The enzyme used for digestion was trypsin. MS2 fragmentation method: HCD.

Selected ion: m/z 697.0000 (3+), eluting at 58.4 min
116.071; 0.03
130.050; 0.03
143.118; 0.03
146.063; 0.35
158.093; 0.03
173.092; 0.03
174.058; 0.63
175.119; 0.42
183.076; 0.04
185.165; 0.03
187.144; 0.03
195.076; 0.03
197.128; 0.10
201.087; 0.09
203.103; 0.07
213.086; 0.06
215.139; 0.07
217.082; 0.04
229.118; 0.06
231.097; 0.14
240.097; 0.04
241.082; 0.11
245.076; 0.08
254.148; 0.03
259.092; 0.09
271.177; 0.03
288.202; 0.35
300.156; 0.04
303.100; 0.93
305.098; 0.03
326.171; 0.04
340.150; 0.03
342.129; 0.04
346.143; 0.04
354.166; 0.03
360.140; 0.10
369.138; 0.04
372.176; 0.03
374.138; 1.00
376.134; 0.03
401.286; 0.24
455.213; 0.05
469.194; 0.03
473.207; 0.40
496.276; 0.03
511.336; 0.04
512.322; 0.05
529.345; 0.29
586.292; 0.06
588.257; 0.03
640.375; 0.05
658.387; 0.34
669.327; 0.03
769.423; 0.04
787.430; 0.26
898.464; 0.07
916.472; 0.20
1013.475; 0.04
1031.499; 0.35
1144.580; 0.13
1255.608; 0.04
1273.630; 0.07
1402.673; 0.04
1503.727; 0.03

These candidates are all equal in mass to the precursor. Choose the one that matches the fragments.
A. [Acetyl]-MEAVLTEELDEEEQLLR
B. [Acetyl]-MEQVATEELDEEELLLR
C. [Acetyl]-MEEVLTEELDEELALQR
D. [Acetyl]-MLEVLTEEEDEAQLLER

Answer A: [Acetyl]-MEAVLTEELDEEEQLLR. Ion types: b and y; matched: 17 for A, 5 for B, 3 for C and 3 for D.

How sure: 0.90
Peak identities: a1 = 146.063, y1-NH3 = 158.093, int. EA-CO = 173.092, b1 = 174.058, y1 = 175.119, int. EA-H2O = 183.076, int. LT-CO = 187.144, int. LT-H2O = 197.128, int. EA = 201.087, int. TE-CO = 203.103, int. TE-H2O = 213.086, int. LT = 215.139, int. DE-CO = 217.082, int. LD = 229.118, int. TE = 231.097, int. EE-H2O = 241.082, int. DE = 245.076, int. EE = 259.092, y2-NH3 = 271.177, y2 = 288.202, int. EAV = 300.156, b2 = 303.100, int. TEE-H2O = 342.129, a3 = 346.143, int. EEL-H2O = 354.166, int. TEE = 360.140, int. EEL = 372.176, b3 = 374.138, y3 = 401.286, b4 = 473.207, y4-H2O = 511.336, y4-NH3 = 512.322, y4 = 529.345, b5 = 586.292, y5-H2O = 640.375, y5 = 658.387, b6-H2O = 669.327, y6-H2O = 769.423, y6 = 787.430, y7-H2O = 898.464, y7 = 916.472, y8 = 1031.499, y9 = 1144.580, y10-H2O = 1255.608, y10 = 1273.630, y11 = 1402.673, y12 = 1503.727